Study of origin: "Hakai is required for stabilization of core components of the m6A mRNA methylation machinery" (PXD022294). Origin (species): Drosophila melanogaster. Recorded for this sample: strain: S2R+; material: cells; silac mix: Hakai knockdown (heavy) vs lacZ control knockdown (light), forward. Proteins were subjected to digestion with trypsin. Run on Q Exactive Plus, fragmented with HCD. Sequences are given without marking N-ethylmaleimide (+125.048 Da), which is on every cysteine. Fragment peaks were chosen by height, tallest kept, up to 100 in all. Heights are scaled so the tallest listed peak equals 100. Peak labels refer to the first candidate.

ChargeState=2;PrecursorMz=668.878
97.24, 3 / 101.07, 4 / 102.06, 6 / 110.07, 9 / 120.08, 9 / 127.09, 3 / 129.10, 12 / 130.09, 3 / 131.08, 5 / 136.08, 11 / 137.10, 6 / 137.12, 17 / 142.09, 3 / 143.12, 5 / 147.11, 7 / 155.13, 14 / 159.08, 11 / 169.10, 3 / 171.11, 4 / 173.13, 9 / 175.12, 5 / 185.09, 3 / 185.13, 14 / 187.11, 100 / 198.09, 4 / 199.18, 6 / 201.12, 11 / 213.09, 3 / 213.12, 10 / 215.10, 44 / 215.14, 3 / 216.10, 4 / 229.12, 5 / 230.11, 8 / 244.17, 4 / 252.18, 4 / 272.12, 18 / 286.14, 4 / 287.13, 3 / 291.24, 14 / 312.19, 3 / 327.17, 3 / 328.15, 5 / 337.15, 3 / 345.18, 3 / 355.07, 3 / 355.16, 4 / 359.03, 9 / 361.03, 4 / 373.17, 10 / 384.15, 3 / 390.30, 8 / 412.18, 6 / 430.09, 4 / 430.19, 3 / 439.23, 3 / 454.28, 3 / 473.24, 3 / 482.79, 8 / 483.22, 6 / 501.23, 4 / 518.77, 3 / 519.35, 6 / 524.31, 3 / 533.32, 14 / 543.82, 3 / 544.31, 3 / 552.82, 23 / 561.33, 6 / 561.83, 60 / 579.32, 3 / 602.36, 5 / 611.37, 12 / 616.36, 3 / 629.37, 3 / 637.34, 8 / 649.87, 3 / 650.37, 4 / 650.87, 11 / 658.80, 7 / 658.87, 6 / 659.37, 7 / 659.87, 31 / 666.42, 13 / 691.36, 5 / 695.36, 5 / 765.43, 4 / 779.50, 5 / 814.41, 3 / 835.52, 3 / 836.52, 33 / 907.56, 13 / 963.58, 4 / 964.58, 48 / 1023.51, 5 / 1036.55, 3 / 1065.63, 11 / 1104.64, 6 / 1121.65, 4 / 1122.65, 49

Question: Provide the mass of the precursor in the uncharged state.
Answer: Subtract 1.00728 from the m/z and multiply the result by 2: 1335.741 Da.

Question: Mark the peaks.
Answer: y1+ = 155.13; y2+ = 291.24; y3+ = 390.30; y4+ = 519.35; y5+ = 666.42; y6+ = 779.50; y7+ = 836.52; y8+ = 907.56; y8++ = 454.28; y9+ = 964.58; y9++ = 482.79; y10+ = 1065.63; y10++ = 533.32; y11+ = 1122.65; y11++ = 561.83; y12++ = 611.37; b2+ = 215.10; b3+ = 272.12; b4+ = 373.17; b5+ = 430.19; b6+ = 501.23; y1-H2O+ = 137.12; y10-H2O++ = 524.31; y11-H2O+ = 1104.64; y11-H2O++ = 552.82; y12-H2O++ = 602.36; b4-H2O+ = 355.16; b5-H2O+ = 412.18; b6-H2O+ = 483.22; a2+ = 187.11; a4+ = 345.18; a6+ = 473.24; precursor-H2O++ = 659.87; GT-CO internal = 131.08; GL-CO internal = 143.12; GT internal = 159.08; GL internal = 171.11; GTG-H2O internal = 198.09; EV-CO internal = 201.12; GTG internal = 216.10; EV internal = 229.12; TGA internal = 230.11; GTGA internal = 287.13; Imm-E = 102.06; Imm-F = 120.08

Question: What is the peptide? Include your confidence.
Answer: DVGTGAGLFEVK[+8.0142]K[+8.0142]
P(correct): 99%

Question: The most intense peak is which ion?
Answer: Identity of m/z 187.11: a2+ - the first 2 residues (DV), charge 1+, minus CO.

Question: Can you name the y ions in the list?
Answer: y1, y2, y3, y4, y5, y6, y7, y8, y9, y10, y11 and y12.